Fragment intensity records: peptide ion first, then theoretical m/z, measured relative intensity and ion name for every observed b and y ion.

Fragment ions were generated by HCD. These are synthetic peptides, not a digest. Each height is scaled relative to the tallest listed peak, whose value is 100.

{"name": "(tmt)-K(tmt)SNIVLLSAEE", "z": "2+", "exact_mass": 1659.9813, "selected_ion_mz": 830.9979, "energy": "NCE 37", "data": [[148.0604, 3, "y1"], [277.1030, 2, "y2"], [500.8314, 100, "b5^2+"], [557.3734, 69, "b6^2+"], [587.4281, 4, "b1"], [613.9155, 15, "b7^2+"], [657.4315, 6, "b8^2+"], [788.5031, 7, "b3"], [901.5871, 7, "b4"], [1000.6555, 8, "b5"], [1113.7396, 5, "b6"], [1226.8236, 1, "b7"]]}

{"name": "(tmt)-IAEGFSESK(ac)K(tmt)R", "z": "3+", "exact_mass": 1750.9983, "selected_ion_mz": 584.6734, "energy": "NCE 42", "data": [[175.1190, 100, "y1"], [266.6920, 2, "y2^2+"], [343.2543, 53, "b1"], [351.7448, 6, "y3^2+"], [395.2608, 52, "y4^2+"], [414.2914, 31, "b2"], [459.7821, 6, "y5^2+"], [503.2982, 7, "y6^2+"], [532.3768, 3, "y2"], [543.3340, 40, "b3"], [576.8323, 4, "y7^2+"], [600.3555, 59, "b4"], [605.3431, 49, "y8^2+"], [669.8644, 21, "y9^2+"], [705.3829, 82, "y10^2+"], [747.4238, 27, "b5"], [834.4559, 15, "b6"], [918.5570, 6, "y5"], [963.4985, 13, "b7"], [1005.5891, 11, "y6"], [1050.5305, 4, "b8"], [1152.6575, 5, "y7"], [1209.6790, 13, "y8"], [1338.7214, 5, "y9"], [1409.7587, 13, "y10"]]}

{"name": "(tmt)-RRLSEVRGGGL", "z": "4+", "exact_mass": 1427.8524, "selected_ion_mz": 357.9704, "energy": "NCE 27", "data": [[132.1019, 6, "y1"], [181.4623, 1, "b2^3+"], [189.1234, 2, "y2"], [271.6898, 1, "b2^2+"], [291.1819, 4, "b5^3+"], [376.2384, 2, "b7^3+"], [395.2455, 1, "b8^3+"], [414.2527, 10, "b9^3+"], [433.2599, 100, "b10^3+"], [436.2692, 2, "b5^2+"], [558.3358, 2, "y6"]]}

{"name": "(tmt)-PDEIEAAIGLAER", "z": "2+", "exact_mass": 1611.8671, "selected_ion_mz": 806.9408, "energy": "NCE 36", "data": [[175.1190, 100, "y1"], [304.1616, 9, "y2"], [375.1987, 13, "y3"], [442.2499, 70, "b2"], [488.2827, 7, "y4"], [545.3042, 42, "y5"], [571.2925, 38, "b3"], [658.3882, 25, "y6"], [684.3766, 15, "b4"], [729.4254, 38, "y7"], [800.4625, 71, "y8"], [813.4192, 27, "b5"], [884.4563, 27, "b6"], [929.5051, 60, "y9"], [955.4934, 40, "b7"], [1042.5891, 37, "y10"], [1068.5775, 12, "b8"], [1125.5989, 22, "b9"], [1171.6317, 42, "y11"], [1238.6830, 2, "b10"], [1286.6587, 14, "y12"], [1438.7627, 10, "b12"]]}

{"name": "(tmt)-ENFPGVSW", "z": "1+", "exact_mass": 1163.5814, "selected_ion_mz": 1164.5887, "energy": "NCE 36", "data": [[205.0972, 4, "y1"], [292.1292, 8, "y2"], [359.2128, 48, "b1"], [473.2557, 100, "b2"], [545.2719, 8, "y5"], [620.3242, 35, "b3"], [717.3769, 4, "b4"], [774.3984, 20, "b5"], [873.4668, 4, "b6"]]}

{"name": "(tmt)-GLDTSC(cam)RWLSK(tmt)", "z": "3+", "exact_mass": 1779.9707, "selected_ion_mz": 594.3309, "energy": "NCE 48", "data": [[287.1917, 45, "b1"], [376.2757, 77, "y1"], [400.2757, 30, "b2"], [463.3078, 80, "y2"], [510.2607, 14, "b7^2+"], [515.3027, 100, "b3"], [576.3918, 32, "y3"], [616.3503, 25, "b4"], [633.8450, 4, "y8^2+"], [703.3824, 18, "b5"], [762.4711, 18, "y4"], [863.4130, 7, "b6"]]}

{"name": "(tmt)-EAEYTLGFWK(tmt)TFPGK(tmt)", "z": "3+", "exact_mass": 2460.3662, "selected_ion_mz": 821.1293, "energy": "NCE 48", "data": [[359.2128, 100, "b1"], [376.2757, 50, "y1"], [430.2499, 56, "b2"], [433.2972, 22, "y2"], [530.3500, 84, "y3"], [559.2925, 95, "b3"], [677.4184, 14, "y4"], [722.3558, 38, "b4"], [778.4661, 6, "y5"], [823.4035, 31, "b5"], [936.4876, 9, "b6"], [993.5090, 19, "b7"], [1140.5775, 6, "b8"]]}